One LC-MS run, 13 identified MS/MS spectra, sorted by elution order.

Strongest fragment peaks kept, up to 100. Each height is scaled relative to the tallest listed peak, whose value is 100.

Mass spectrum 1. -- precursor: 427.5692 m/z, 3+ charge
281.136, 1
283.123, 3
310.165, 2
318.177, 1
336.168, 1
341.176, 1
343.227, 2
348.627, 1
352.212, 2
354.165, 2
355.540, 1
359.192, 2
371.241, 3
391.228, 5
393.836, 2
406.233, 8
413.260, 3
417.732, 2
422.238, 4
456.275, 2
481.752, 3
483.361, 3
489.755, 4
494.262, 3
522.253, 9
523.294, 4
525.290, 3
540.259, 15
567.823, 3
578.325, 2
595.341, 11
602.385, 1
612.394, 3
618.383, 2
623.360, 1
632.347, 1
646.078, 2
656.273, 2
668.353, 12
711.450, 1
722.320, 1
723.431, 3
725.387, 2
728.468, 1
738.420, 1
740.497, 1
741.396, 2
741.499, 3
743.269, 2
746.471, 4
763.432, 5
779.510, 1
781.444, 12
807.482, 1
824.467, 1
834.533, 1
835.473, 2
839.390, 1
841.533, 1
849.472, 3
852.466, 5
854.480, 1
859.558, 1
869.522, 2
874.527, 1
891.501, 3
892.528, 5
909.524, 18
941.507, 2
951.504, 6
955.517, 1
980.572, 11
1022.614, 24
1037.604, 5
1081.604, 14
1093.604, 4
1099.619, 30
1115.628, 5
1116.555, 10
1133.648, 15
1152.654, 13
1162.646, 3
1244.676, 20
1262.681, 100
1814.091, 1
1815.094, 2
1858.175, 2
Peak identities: 283.123 is y(2), 540.259 is y(4), 668.353 is y(5), 781.444 is y(6), 391.228 is y(6)^2, 909.524 is y(7), 1022.614 is y(8), 1099.619 is b(9), 522.253 is y(4)-H2O, 763.432 is y(6)-H2O, 891.501 is y(7)-H2O, 892.528 is y(7)-NH3, 1133.648 is y(9)-H2O, 567.823 is y(9)-NH3^2, 354.165 is b(3)-H2O, 595.341 is b(5)-H2O, 723.431 is b(6)-H2O, 852.466 is b(7)-H2O, 980.572 is b(8)-H2O, 1081.604 is b(9)-H2O, 341.176 is internal EKT-H2O, 359.192 is internal EKT, 483.361 is internal LKLK
Sequences that fit:
#1 EELKLKEKTY: firm, 99%
Modifications: none; Calculated mass: 1279.7024 Da; Cleavages seen: 7 of 9; Organism: Homo sapiens; Precursor neutral mass: 1279.686 Da

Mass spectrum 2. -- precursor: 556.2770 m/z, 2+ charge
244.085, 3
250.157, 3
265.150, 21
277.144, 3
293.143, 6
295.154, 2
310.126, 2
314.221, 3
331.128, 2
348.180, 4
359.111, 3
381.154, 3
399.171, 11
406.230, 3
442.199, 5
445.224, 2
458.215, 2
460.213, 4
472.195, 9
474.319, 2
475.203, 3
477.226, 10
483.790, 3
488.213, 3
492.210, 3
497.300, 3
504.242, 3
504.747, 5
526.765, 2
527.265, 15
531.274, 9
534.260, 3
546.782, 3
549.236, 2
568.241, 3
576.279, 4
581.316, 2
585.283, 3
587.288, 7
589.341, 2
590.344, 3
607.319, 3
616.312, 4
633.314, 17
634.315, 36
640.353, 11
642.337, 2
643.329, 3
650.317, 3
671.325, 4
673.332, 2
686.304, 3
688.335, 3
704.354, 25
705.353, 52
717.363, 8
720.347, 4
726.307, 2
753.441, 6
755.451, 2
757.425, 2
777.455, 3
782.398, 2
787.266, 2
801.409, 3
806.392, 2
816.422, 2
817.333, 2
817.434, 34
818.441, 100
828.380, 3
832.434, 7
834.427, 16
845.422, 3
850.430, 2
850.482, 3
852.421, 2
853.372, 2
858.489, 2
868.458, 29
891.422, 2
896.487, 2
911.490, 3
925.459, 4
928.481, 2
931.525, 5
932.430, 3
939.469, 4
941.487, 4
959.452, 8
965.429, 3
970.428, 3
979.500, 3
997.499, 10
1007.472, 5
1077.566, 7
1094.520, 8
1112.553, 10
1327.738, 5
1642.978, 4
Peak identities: 399.171 is y(3), 527.265 is y(4), 640.353 is y(5), 753.441 is y(6), 868.458 is y(7), 997.499 is y(8), 244.085 is b(2), 359.111 is b(3), 472.195 is b(4), 585.283 is b(5), 850.430 is b(7), 979.500 is y(8)-H2O, 568.241 is b(5)-NH3, 348.180 is b(6)-H2O^2, 832.434 is b(7)-H2O, 445.224 is b(8)-H2O^2, 331.128 is a(3)
Sequences that fit:
#1 NEDLIKHGW: firm, 99%
Modifications: none; Calculated mass: 1110.5458 Da; Cleavages seen: 7 of 8; Organism: Homo sapiens; Precursor neutral mass: 1110.539 Da
Probably co-isolated: GPNQWRDQL [z=2] - 531.274 is y(4), 717.363 is y(5), 845.422 is y(6), 959.452 is y(7)

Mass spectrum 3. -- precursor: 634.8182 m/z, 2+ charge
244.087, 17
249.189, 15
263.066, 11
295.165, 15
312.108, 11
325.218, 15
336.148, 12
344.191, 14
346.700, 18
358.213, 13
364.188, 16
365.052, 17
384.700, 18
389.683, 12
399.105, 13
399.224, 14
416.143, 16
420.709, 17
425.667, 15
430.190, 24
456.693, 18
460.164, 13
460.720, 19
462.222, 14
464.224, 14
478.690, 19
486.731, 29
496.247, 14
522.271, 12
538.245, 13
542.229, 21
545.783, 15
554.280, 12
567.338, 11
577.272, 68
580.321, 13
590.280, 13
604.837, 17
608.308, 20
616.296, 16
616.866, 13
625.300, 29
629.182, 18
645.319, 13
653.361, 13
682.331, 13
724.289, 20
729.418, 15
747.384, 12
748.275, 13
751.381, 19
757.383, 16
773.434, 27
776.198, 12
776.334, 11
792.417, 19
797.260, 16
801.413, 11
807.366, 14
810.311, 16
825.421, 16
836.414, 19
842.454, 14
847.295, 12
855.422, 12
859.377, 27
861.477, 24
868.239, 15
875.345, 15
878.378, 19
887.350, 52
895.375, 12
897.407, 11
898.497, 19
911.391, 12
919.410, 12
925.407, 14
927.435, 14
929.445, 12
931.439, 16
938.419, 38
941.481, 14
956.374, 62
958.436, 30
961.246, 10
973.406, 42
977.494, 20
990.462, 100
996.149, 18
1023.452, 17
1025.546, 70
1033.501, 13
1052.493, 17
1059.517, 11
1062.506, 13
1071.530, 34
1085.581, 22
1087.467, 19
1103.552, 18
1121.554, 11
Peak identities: 580.321 is y(5), 1025.546 is y(9), 244.087 is b(2), 460.164 is b(4), 776.334 is b(7), 990.462 is b(9), 1103.552 is b(10), 792.417 is y(7)-NH3, 336.148 is b(6)-H2O^2, 859.377 is b(8)-H2O, 430.190 is b(8)-H2O^2, 973.406 is b(9)-NH3, 486.731 is b(9)-H2O^2
Sequences that fit:
#1 NESETKSTLLF: firm, 99%
Modifications: none; Calculated mass: 1267.6296 Da; Cleavages seen: 6 of 10; Organism: Homo sapiens; Precursor neutral mass: 1267.622 Da

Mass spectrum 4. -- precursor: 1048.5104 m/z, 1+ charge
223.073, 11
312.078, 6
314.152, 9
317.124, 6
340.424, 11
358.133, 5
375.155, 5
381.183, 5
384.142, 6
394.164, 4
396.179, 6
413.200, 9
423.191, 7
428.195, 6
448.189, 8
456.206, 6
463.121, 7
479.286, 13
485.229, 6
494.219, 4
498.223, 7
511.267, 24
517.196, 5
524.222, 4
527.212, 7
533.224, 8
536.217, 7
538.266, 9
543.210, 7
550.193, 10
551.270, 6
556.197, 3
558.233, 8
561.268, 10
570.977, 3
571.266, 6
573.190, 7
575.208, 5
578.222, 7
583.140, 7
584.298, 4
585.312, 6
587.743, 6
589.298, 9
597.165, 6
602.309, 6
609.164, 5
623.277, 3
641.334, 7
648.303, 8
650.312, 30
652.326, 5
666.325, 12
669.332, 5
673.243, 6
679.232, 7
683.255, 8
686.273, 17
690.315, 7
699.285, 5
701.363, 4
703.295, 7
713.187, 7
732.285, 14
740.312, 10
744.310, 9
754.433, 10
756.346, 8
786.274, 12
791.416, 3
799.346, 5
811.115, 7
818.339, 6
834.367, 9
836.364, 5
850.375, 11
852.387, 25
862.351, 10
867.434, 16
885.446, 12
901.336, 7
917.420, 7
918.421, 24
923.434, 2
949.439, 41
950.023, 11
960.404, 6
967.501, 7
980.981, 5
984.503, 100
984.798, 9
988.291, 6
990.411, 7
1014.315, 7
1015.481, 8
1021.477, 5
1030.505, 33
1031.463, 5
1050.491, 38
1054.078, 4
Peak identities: 538.266 is y(5), 666.325 is y(6), 852.387 is y(7), 949.439 is y(8), 511.267 is b(4), 669.332 is b(6), 917.420 is b(8), 602.309 is y(6)-CH4SO, 648.303 is y(6)-H2O, 834.367 is y(7)-H2O, 885.446 is y(8)-CH4SO, 551.270 is b(5)-NH3, 652.326 is b(6)-NH3, 799.346 is b(7)-NH3, 641.334 is a(6), 984.503 is precursor-CH4SO, 1030.505 is precursor-H2O, 1031.463 is precursor-NH3
Sequences that fit:
#1 VPWQGTM(ox)TL: firm, 99%
Modifications: oxidation on M7; Calculated mass: 1047.5059 Da; Cleavages seen: 6 of 8; Organism: Homo sapiens; Precursor neutral mass: 1047.503 Da

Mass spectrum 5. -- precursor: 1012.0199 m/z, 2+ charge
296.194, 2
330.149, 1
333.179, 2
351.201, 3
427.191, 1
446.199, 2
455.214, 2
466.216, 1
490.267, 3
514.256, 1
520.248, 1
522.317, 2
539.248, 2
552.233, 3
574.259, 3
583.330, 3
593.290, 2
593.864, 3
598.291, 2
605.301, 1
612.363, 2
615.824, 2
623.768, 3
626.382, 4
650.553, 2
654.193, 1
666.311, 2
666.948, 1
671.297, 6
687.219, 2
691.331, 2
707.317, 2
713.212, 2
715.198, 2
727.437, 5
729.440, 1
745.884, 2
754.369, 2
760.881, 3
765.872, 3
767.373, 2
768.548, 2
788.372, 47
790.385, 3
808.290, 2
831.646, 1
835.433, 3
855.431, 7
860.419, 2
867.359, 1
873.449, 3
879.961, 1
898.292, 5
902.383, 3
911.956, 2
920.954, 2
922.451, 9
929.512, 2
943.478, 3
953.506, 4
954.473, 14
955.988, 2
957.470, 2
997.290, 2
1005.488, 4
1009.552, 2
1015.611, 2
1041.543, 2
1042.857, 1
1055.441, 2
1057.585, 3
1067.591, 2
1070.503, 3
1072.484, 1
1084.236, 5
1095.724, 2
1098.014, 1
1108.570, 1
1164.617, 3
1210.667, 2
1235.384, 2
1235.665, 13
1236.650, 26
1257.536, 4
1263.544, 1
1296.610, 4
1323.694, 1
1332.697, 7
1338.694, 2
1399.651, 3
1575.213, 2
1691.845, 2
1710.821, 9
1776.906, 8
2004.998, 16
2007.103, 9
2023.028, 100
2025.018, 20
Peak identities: 691.331 is y(6), 788.372 is y(7), 1070.503 is y(11), 1296.610 is y(13), 855.431 is y(17)^2, 911.956 is y(18)^2, 626.382 is b(6), 727.437 is b(7), 953.506 is b(9), 1067.591 is b(11), 1164.617 is b(12), 1235.665 is b(13), 1332.697 is b(14), 1776.906 is b(18), 754.369 is y(15)-H2O^2, 1691.845 is y(17)-H2O, 296.194 is b(3)-H2O, 879.961 is b(18)-H2O^2, 2023.028 is precursor, 671.297 is internal PPPYSE
Sequences that fit:
#1 LSLPSKTPEGGPAPPPYSEV: firm, 99%
Modifications: none; Calculated mass: 2022.0310 Da; Cleavages seen: 10 of 19; Organism: Homo sapiens; Precursor neutral mass: 2022.025 Da

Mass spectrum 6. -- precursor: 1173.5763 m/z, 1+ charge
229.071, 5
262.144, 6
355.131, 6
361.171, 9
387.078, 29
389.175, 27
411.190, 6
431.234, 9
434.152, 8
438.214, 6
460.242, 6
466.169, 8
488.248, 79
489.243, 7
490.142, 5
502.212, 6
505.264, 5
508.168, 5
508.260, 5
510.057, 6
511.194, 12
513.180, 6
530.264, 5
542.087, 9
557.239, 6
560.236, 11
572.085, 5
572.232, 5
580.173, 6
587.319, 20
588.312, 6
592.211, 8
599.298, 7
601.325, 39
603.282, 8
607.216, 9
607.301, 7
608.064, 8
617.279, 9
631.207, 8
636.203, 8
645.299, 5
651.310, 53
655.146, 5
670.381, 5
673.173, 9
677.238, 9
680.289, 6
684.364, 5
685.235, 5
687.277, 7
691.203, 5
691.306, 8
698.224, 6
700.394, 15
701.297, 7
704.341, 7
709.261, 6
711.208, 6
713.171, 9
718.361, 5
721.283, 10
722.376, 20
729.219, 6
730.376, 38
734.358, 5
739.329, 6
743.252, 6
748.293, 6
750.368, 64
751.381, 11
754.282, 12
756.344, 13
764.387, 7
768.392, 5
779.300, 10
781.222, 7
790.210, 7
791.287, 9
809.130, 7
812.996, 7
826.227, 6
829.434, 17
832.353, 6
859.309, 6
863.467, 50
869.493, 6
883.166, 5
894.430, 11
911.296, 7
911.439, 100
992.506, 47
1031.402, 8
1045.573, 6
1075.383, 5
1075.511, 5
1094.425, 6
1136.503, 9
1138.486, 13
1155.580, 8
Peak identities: 911.439 is y(7), 488.248 is b(4), 651.310 is b(5), 750.368 is b(6), 863.467 is b(7), 992.506 is b(8), 505.264 is y(4)-H2O, 894.430 is y(7)-NH3, 722.376 is a(6), 1155.580 is precursor-H2O, 389.175 is internal YPQ, 601.325 is internal PQYVI, 730.376 is internal PQYVIE, 489.243 is b(4) isotope, 751.381 is b(6) isotope
Sequences that fit:
#1 VYPQYVIEY: firm, 99%
Modifications: none; Calculated mass: 1172.5754 Da; Cleavages seen: 6 of 8; Organism: Homo sapiens; Precursor neutral mass: 1172.569 Da

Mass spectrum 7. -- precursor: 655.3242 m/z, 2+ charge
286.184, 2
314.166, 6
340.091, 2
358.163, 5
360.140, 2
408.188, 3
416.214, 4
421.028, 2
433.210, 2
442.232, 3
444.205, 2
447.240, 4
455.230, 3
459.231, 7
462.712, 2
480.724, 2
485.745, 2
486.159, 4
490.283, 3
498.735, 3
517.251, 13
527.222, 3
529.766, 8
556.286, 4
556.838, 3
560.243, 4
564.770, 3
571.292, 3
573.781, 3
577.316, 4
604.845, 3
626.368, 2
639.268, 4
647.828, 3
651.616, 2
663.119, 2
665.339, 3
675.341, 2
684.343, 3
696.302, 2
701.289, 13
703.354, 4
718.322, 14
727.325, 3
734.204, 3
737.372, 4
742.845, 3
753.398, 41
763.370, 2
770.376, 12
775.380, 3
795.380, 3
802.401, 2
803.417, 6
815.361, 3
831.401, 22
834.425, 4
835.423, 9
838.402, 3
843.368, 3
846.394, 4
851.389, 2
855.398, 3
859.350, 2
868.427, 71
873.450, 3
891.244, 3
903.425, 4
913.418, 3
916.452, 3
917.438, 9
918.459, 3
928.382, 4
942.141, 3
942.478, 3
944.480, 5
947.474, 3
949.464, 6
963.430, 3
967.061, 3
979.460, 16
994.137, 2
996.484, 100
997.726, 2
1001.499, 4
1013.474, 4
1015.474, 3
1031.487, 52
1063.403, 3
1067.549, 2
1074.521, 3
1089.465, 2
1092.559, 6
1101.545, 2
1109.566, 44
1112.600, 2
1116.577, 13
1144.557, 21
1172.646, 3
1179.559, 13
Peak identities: 753.398 is y(6), 868.427 is y(7), 996.484 is y(8), 498.735 is y(8)^2, 1109.566 is y(9), 314.166 is b(3), 442.232 is b(4), 770.376 is b(7), 917.438 is b(8), 459.231 is b(8)^2, 1031.487 is b(9), 1144.557 is b(10), 851.389 is y(7)-NH3, 979.460 is y(8)-NH3, 1092.559 is y(9)-NH3, 1013.474 is b(9)-H2O, 1116.577 is a(10)
Sequences that fit:
#1 AEIQDGRFNLF: firm, 99%
Modifications: none; Calculated mass: 1308.6463 Da; Cleavages seen: 8 of 10; Organism: Homo sapiens; Precursor neutral mass: 1308.634 Da

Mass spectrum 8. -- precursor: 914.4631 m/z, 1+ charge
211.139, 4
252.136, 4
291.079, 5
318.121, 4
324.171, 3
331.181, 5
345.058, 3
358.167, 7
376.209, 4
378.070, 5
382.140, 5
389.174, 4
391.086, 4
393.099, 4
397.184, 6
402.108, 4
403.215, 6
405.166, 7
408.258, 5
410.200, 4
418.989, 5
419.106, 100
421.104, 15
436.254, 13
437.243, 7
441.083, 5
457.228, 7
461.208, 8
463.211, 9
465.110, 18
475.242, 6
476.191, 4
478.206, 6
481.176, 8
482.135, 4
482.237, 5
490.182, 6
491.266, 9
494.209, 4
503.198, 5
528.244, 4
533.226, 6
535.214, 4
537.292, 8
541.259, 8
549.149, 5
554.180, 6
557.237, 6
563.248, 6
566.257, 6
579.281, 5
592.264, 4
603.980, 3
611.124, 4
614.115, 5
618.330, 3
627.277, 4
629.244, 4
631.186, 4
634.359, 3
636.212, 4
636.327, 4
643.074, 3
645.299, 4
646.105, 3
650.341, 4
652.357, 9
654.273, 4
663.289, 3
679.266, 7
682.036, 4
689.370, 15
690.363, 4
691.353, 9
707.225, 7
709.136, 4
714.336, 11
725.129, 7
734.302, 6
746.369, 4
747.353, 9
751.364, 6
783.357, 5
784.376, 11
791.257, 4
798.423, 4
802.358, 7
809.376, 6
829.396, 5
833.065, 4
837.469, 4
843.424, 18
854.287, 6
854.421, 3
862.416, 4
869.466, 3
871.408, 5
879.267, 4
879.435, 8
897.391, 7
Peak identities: 689.370 is y(6), 746.369 is y(7), 843.424 is y(8), 436.254 is b(5), 537.292 is b(6), 783.357 is b(8), 461.208 is y(4)-H2O, 650.341 is b(7)-H2O, 408.258 is a(5), 690.363 is y(6) isotope
Sequences that fit:
#1 APGPITMDL: good, 90%
Modifications: none; Calculated mass: 913.4579 Da; Cleavages seen: 6 of 8; Organism: Homo sapiens; Precursor neutral mass: 913.456 Da

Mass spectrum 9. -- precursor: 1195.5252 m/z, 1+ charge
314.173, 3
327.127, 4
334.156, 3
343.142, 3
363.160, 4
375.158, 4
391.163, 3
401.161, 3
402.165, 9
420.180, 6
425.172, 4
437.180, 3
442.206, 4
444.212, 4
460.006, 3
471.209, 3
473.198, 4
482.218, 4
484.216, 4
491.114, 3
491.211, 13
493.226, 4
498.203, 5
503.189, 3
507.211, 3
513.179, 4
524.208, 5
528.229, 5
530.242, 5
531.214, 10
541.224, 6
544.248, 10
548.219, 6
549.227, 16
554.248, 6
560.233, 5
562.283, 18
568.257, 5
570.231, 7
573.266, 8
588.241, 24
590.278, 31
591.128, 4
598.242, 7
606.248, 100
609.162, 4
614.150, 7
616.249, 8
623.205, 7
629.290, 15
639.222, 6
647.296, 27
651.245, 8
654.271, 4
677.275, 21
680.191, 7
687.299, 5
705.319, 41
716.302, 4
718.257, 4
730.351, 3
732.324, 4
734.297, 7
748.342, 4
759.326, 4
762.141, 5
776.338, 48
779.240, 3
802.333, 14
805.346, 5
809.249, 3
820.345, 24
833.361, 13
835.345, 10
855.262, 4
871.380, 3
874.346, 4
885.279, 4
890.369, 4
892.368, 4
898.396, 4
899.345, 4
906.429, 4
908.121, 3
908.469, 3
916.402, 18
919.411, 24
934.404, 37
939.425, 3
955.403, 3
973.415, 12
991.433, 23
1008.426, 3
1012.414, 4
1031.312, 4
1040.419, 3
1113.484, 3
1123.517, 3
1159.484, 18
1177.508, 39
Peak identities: 363.160 is y(3), 420.180 is y(4), 549.227 is y(5), 606.248 is y(6), 705.319 is y(7), 820.345 is y(8), 919.411 is y(9), 491.211 is b(4), 590.278 is b(5), 647.296 is b(6), 776.338 is b(7), 833.361 is b(8), 934.404 is b(9), 991.433 is b(10), 531.214 is y(5)-H2O, 588.241 is y(6)-H2O, 687.299 is y(7)-H2O, 802.333 is y(8)-H2O, 629.290 is b(6)-H2O, 916.402 is b(9)-H2O, 973.415 is b(10)-H2O, 562.283 is a(5), 748.342 is a(7), 1177.508 is precursor-H2O, 314.173 is internal VDV, 401.161 is internal DVGE
Sequences that fit:
#1 FEVDVGEGTGW: firm, 99%
Modifications: none; Calculated mass: 1194.5193 Da; Cleavages seen: 9 of 10; Organism: Homo sapiens; Precursor neutral mass: 1194.518 Da

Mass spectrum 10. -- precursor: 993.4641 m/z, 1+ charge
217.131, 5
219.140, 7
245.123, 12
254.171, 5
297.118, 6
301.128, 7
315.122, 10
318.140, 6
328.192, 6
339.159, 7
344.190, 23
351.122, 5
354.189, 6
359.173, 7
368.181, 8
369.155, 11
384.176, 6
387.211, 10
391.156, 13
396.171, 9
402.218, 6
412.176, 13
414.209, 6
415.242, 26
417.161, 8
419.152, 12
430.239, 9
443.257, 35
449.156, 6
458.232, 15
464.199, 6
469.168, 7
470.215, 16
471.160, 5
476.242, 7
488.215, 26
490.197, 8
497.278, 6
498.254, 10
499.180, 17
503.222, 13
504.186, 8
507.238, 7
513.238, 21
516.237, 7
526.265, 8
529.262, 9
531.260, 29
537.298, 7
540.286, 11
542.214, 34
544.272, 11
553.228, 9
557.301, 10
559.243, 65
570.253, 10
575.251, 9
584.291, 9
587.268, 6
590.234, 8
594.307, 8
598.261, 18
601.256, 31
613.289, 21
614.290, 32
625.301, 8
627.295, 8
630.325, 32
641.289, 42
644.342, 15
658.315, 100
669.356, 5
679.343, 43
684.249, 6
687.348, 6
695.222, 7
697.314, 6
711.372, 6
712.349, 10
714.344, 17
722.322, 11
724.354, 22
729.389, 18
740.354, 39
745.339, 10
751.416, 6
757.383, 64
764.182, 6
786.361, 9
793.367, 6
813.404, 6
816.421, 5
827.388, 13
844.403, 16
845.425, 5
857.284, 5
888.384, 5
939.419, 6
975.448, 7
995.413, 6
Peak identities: 679.343 is y(6), 793.367 is y(7), 315.122 is b(3), 412.176 is b(4), 559.243 is b(5), 658.315 is b(6), 757.383 is b(7), 844.403 is b(8), 318.140 is y(3)-H2O, 542.214 is b(5)-NH3, 641.289 is b(6)-NH3, 740.354 is b(7)-NH3, 827.388 is b(8)-NH3, 384.176 is a(4), 729.389 is a(7), 816.421 is a(8), 975.448 is precursor-H2O, 344.190 is internal PFV, 443.257 is internal PFVV, 458.232 is internal NPFV
Sequences that fit:
#1 AENPFVVSM: firm, 99%
Modifications: none; Calculated mass: 992.4637 Da; Cleavages seen: 7 of 8; Precursor neutral mass: 992.457 Da

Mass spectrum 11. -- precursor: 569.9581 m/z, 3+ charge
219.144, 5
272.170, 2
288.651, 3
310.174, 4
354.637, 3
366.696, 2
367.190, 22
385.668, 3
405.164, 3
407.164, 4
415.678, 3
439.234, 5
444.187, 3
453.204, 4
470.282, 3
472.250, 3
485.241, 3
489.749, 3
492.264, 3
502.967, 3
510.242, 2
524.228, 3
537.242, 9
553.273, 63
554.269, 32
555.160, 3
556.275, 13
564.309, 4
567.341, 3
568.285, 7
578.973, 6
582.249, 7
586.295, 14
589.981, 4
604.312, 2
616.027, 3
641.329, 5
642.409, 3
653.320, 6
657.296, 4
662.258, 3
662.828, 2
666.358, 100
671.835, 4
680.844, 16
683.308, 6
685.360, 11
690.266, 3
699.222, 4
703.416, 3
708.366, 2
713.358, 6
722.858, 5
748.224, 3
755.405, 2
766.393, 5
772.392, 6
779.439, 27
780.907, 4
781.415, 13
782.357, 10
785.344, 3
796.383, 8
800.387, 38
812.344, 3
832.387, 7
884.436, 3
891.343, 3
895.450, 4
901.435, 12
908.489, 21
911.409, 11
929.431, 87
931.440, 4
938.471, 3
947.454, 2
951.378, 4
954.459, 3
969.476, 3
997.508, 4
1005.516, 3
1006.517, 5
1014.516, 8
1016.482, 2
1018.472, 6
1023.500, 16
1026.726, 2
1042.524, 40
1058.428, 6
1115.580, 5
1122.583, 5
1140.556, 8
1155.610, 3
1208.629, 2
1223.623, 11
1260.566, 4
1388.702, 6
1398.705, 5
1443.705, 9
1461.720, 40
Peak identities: 310.174 is y(2), 367.190 is y(3), 553.273 is y(4), 666.358 is y(5), 779.439 is y(6), 908.489 is y(7), 1023.500 is y(8), 1122.583 is y(9), 1223.623 is y(10), 680.844 is y(11)^2, 1461.720 is y(12), 780.907 is y(13)^2, 485.241 is b(4), 586.295 is b(5), 685.360 is b(6), 800.387 is b(7), 929.431 is b(8), 1042.524 is b(9), 1155.610 is b(10), 1398.705 is b(12), 1005.516 is y(8)-H2O, 1006.517 is y(8)-NH3, 671.835 is y(11)-H2O^2, 1443.705 is y(12)-H2O, 722.858 is y(12)-NH3^2, 568.285 is b(5)-H2O, 782.357 is b(7)-H2O, 911.409 is b(8)-H2O, 772.392 is b(13)-H2O^2, 219.144 is a(2), 901.435 is a(8), 1014.516 is a(9), 407.164 is internal WGY, 439.234 is internal VTHT, 453.204 is internal HTVD, 554.269 is y(4) isotope
Sequences that fit:
#1 FVTHTVDELLWGYK: firm, 99%
Modifications: none; Calculated mass: 1706.8668 Da; Cleavages seen: 12 of 13; Organism: Homo sapiens; Precursor neutral mass: 1706.852 Da

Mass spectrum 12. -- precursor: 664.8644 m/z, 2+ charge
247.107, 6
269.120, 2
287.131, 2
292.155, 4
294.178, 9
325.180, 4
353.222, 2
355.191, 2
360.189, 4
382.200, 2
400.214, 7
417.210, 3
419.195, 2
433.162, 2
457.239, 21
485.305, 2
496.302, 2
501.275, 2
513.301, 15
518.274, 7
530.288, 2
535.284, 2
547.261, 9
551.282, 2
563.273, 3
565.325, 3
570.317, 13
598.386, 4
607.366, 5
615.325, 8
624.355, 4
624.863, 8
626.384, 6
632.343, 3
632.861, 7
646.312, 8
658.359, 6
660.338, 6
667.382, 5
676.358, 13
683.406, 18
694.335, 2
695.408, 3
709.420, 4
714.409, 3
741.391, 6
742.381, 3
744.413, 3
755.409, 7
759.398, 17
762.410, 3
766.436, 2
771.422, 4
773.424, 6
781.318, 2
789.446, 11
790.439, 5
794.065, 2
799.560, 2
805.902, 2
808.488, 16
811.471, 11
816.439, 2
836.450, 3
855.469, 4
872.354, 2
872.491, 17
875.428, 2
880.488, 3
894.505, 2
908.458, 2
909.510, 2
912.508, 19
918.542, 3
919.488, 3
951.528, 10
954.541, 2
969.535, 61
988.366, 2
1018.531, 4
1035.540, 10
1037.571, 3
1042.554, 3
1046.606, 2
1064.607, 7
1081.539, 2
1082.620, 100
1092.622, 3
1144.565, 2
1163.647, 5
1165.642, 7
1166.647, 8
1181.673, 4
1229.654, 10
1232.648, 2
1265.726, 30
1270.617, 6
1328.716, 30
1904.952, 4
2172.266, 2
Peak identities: 294.178 is y(2), 457.239 is y(3), 570.317 is y(4), 683.406 is y(5), 811.471 is y(6), 912.508 is y(7), 969.535 is y(8), 1082.620 is y(9), 1229.654 is y(10), 615.325 is y(10)^2, 247.107 is b(2), 360.189 is b(3), 417.210 is b(4), 518.274 is b(5), 646.312 is b(6), 759.398 is b(7), 872.491 is b(8), 1035.540 is b(9), 1163.647 is b(10), 894.505 is y(7)-H2O, 951.528 is y(8)-H2O, 1064.607 is y(9)-H2O, 1165.642 is y(10)-CH4SO, 695.408 is b(7)-CH4SO, 741.391 is b(7)-H2O, 742.381 is b(7)-NH3, 808.488 is b(8)-CH4SO, 855.469 is b(8)-NH3, 1018.531 is b(9)-NH3, 632.861 is precursor-CH4SO^2, 1328.716 is precursor, 269.120 is internal GTQ-H2O, 287.131 is internal GTQ, 400.214 is internal LGTQ, 419.195 is internal M(ox)LGT, 1166.647 is y(10)-CH4SO isotope
Sequences that fit:
#1 VM(ox)LGTQLLYKF: firm, 99%
Modifications: oxidation on M2; Calculated mass: 1327.7210 Da; Cleavages seen: 10 of 10; Precursor neutral mass: 1327.714 Da

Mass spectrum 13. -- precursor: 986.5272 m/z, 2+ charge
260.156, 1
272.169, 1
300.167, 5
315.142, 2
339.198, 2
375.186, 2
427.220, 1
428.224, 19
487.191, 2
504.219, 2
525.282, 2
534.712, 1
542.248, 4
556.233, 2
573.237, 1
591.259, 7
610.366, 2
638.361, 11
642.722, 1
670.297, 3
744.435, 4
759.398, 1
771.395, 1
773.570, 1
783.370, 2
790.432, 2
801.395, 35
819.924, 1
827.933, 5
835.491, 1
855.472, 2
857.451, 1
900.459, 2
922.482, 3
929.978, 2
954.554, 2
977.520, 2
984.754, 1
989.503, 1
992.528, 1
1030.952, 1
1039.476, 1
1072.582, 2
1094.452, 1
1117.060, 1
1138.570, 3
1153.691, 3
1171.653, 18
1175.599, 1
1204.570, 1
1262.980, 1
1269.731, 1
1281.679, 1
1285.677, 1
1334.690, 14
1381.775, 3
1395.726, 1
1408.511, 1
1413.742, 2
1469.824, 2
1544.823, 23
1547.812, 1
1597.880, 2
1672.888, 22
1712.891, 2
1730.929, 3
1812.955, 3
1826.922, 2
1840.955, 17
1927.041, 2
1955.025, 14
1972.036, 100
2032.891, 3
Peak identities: 260.156 is y(2), 375.186 is y(3), 504.219 is y(4), 591.259 is y(5), 801.395 is y(7), 900.459 is y(8), 1138.570 is y(10), 1334.690 is y(12), 1544.823 is y(14), 1672.888 is y(15), 929.978 is y(16)^2, 300.167 is b(2), 428.224 is b(3), 525.282 is b(4), 638.361 is b(5), 1072.582 is b(9), 1171.653 is b(10), 1381.775 is b(12), 1597.880 is b(14), 1712.891 is b(15), 1840.955 is b(16), 487.191 is y(4)-NH3, 573.237 is y(5)-H2O, 783.370 is y(7)-H2O, 827.933 is y(15)-H2O^2, 790.432 is b(14)-H2O^2, 272.169 is a(2), 610.366 is a(5), 1812.955 is a(16), 977.520 is precursor-H2O^2, 1972.036 is precursor, 315.142 is internal WQ, 339.198 is internal QPI, 427.220 is internal PLSE, 542.248 is internal PLSED, 670.297 is internal PLSEDQ
Sequences that fit:
#1 LWQPIPVHTVPLSEDQL: firm, 99%
Modifications: none; Calculated mass: 1971.0466 Da; Cleavages seen: 13 of 16; Organism: Homo sapiens; Precursor neutral mass: 1971.040 Da

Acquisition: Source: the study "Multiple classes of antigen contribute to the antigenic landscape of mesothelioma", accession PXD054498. Organism(s): Homo sapiens. Conditions of this sample: material: pleural effusion cells; clinical group: epithelioid malignant pleural mesothelioma; extract: HLA class I peptides (W6/32 immunoprecipitation). Proteolytic digestion was not part of the sample preparation. What were the spectra measured on? Bruker Daltonics timsTOF series.